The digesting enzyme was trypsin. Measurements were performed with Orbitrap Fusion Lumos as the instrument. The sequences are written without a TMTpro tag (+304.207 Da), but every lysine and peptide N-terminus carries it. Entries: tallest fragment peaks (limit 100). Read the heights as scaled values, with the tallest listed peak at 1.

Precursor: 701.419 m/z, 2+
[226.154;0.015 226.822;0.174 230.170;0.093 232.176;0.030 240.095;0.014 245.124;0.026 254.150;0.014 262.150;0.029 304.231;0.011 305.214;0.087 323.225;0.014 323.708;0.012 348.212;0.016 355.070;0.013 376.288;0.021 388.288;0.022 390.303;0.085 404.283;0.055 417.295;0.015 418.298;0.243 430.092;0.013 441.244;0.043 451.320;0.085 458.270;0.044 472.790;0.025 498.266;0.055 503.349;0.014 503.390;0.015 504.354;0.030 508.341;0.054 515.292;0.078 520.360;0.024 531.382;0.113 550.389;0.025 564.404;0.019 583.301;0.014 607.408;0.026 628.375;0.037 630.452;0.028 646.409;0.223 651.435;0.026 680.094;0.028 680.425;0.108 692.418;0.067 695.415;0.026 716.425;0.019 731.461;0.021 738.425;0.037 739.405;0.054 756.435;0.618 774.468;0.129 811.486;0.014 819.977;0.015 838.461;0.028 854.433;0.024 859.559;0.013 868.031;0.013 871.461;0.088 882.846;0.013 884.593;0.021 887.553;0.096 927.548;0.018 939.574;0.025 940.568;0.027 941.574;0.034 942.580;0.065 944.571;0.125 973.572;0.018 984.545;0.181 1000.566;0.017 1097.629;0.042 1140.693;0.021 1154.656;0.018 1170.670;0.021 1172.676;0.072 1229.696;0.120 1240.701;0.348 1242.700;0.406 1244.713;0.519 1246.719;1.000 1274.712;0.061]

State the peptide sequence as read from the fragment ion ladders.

From precursor m/z 701.419 and charge 2+, the neutral mass comes to 1400.823 Da.

y series | from C-terminus | start H2O + H+ (19.018):
y2 262.150: +243.132 = a gap consistent with R + S
y4 458.270: +196.120 = a gap consistent with P + V
y5 515.292: +57.022 = G
y6 628.375: +113.083 = L/I
y7 756.435: +128.060 = Q
y8 871.461: +115.026 = D
y9 984.545: +113.084 = L/I
MH+ minus the last y ion: 417.29 = L/I with the terminal +304.21

b series, N-terminal end first, starting from the mass of a proton (1.007):
b1 418.298: +417.291 = L/I with the terminal +304.21
b2 531.382: +113.084 = L/I
b3 646.409: +115.027 = D
b4 774.468: +128.059 = Q
b5 887.553: +113.085 = L/I
b6 944.571: +57.018 = G
b8 1140.693: +196.122 = a gap consistent with P + V
(MH+ - H2O) less the final b ion: 243.13 = a gap consistent with R + S

Combined: LLDQLG{196.122}{243.132}. These steps give only the mass of each gap. I and L are not distinguished.

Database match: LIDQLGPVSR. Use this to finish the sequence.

196.122: PV, 196.121 by calculation
243.132: SR, 243.133 by calculation
Total: 1400.831 Da calculated, 1400.823 Da from the precursor.

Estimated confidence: 0.99
Explained peaks: {"756.435": "y7", "418.298": "b1", "646.409": "b3", "984.545": "y9", "774.468": "b4", "944.571": "b6", "531.382": "b2", "887.553": "b5", "871.461": "y8", "305.214": "tag ion", "390.303": "a1", "515.292": "y5", "692.418": "parent-18^2", "498.266": "y5-17", "739.405": "y7-17", "458.270": "y4", "441.244": "y4-17", "628.375": "y6", "738.425": "y7-18", "262.150": "y2", "245.124": "y2-17", "854.433": "y8-17", "1140.693": "b8", "927.548": "b6-17", "503.390": "a2", "254.150": "internal-GPV", "859.559": "a5"}